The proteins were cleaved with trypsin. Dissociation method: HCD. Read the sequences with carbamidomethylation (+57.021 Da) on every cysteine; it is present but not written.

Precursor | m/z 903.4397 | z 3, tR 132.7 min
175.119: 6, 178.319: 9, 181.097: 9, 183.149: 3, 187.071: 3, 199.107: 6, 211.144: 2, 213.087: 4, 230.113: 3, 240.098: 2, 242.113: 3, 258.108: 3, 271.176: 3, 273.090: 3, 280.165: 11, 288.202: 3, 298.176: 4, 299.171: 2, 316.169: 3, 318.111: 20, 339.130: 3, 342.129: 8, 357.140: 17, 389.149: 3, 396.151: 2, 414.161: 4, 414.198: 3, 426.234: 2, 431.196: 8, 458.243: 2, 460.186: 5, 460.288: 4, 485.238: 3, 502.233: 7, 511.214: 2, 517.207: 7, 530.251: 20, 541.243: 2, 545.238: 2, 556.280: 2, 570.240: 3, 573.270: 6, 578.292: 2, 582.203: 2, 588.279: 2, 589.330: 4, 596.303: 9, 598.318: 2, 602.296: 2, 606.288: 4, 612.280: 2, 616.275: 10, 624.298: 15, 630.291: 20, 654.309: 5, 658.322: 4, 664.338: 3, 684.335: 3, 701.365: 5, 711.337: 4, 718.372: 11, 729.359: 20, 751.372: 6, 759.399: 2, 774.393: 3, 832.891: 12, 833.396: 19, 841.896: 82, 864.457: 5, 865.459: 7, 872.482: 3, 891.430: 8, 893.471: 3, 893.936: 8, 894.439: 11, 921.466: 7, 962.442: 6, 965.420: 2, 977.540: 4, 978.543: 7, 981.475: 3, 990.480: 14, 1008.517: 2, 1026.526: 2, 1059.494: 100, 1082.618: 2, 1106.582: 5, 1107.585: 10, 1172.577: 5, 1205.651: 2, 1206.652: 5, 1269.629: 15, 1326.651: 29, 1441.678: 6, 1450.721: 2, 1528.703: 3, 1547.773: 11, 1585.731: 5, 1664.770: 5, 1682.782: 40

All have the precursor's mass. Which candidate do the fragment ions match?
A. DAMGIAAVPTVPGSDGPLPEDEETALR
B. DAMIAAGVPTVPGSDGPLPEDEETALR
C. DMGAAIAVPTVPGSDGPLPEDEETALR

B fits best. Matched fragment ions of the b and y series: 24 for A, 27 for B and 22 for C.

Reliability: confident, 99%
Interpreted peaks:
y1 +R: 175.119
y2 +L: 288.202
y4 +TA: 460.288
y5 +E: 589.330
y6 +E: 718.372
y7 +D: 833.396
y8 +E: 962.442
y9 +P: 1059.494
y9 2+: 530.251
y10 +L: 1172.577
y11 +P: 1269.629
y12 +G: 1326.651
y13 +D: 1441.678
y14 +S: 1528.703
y15 +G: 1585.731
y16 +P: 1682.782
y16 2+: 841.896
y17 2+ +V: 891.430
y19 2+ +PT: 990.480
b2 +DA: 187.071
b3 +M: 318.111
b4 +I: 431.196
b5 +A: 502.233
b6 +A: 573.270
b7 +G: 630.291
b8 +V: 729.359
b11 +PTV: 1026.526
y2-NH3: 271.176
y16-H2O: 1664.770
y16-H2O 2+: 832.891
y19-H2O 2+: 981.475
b7-H2O: 612.280
b11-H2O: 1008.517
a7: 602.296
a8: 701.365
int(PT-H2O): 181.097
int(PL-CO): 183.149
int(PT): 199.107
int(PL): 211.144
int(PGS): 242.113
int(VPT-H2O): 280.165
int(VPT): 298.176
int(AAGV): 299.171
int(AMI): 316.169
int(PED): 342.129
int(PGSD): 357.140
int(PGSDG): 414.161
int(PGSDGP): 511.214
Likely interfering peptide: QEPDEVEILSGVFEGR (2+), giving b2 258.108, y6 664.338, y7 751.372, y8 864.457, y9 977.540, y10 1106.582, y11 1205.651